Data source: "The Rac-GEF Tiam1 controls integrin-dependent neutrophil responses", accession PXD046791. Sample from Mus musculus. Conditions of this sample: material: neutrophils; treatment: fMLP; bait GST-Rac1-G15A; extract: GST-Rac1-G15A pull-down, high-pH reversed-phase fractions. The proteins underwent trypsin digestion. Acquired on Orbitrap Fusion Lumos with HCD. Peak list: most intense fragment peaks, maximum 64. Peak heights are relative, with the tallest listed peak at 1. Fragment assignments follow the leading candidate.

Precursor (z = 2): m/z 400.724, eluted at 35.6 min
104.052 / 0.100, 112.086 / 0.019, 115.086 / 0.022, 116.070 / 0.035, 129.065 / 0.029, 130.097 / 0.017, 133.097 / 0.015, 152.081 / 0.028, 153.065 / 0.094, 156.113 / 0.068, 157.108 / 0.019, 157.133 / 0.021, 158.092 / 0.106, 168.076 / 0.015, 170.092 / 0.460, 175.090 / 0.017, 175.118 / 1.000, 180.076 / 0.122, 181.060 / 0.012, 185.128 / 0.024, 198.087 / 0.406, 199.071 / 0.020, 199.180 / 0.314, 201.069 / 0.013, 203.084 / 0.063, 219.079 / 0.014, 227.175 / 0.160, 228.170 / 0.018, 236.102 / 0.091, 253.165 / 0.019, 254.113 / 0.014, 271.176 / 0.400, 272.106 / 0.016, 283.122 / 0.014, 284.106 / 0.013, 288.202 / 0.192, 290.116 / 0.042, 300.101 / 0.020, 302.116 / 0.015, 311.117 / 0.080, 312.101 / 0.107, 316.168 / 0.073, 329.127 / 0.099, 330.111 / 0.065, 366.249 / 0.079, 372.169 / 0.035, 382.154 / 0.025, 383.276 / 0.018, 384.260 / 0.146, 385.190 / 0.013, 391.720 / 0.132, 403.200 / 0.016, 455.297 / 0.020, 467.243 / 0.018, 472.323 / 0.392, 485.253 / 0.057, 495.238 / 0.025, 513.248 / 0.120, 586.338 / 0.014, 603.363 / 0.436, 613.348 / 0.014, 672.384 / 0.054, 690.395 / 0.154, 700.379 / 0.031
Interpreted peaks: 175.118: y1; 288.202: y2; 472.323: y4; 603.363: y5; 672.384: y6; 129.065: b2; 198.087: b3; 329.127: b4; 513.248: b6; 157.108: y1-H2O; 158.092: y1-NH3; 271.176: y2-NH3; 383.276: y3-H2O; 384.260: y3-NH3; 455.297: y4-NH3; 586.338: y5-NH3; 180.076: b3-H2O; 311.117: b4-H2O; 382.154: b5-H2O; 495.238: b6-H2O; 170.092: a3; 485.253: a6; 391.720: p-H2O++; 157.133: AL-CO internal; 175.090: MA-CO internal; 185.128: AL internal; 199.180: LL-CO internal; 201.069: S[Dehydrated]M internal; 203.084: MA internal; 227.175: LL internal; 272.106: AS[Dehydrated]M internal; 316.168: MAL internal; 385.190: S[Dehydrated]MAL internal; 104.052: Imm-M; 112.086: Imm-R-NH3
Likeliest peptide: GAS[Dehydrated]MALLR
Reliability: 75%
Observed mass: 799.433 Da